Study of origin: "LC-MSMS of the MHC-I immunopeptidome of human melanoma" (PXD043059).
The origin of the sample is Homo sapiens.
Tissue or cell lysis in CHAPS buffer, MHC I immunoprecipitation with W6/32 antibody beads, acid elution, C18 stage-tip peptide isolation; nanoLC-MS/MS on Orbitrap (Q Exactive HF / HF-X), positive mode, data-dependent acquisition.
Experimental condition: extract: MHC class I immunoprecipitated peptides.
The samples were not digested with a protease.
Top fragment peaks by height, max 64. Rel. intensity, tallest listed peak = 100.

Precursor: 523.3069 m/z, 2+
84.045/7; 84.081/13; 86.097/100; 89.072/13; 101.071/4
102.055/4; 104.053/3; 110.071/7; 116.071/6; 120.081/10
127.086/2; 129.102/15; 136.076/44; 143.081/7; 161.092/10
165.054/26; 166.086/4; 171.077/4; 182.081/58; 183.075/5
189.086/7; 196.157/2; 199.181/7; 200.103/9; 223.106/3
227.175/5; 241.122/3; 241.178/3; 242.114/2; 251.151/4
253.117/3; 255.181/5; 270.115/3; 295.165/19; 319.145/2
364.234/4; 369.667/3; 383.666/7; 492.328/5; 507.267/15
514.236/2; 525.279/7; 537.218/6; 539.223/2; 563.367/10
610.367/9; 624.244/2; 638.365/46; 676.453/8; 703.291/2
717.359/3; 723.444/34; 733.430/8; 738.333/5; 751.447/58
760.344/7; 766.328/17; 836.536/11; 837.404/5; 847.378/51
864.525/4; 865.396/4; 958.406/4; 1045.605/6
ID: STAKHLLLY
How sure: 99%
Chemical formula: C49H80N12O13 | Monoisotopic mass: 1044.5968 Da | Share of listed intensity explained: 59% | Bond coverage: 5 of 8 | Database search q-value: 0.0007 | Protein: Nondiscriminating glutamyl-tRNA synthetase EARS2, mitochondrial (EARS2, Q5JPH6) | Taxon: Homo sapiens
Assigned peaks: 86.097 = immonium L/I; 751.447 = b7; 182.081 = y1; 638.365 = b6; 136.076 = immonium Y; 295.165 = y2; 507.267 = b5-H2O; 84.081 = immonium K-NH3; 836.536 = a8; 161.092 = a2; 610.367 = a6; 733.430 = b7-H2O; 525.279 = b5; 189.086 = b2; 199.181 = internal LL-CO; 110.071 = immonium H; 1045.605 = p; 227.175 = internal LL; 492.328 = internal KHLL; 864.525 = b8; 171.077 = b2-H2O; 251.151 = internal HL; 364.234 = internal HLL; 242.114 = b3-H2O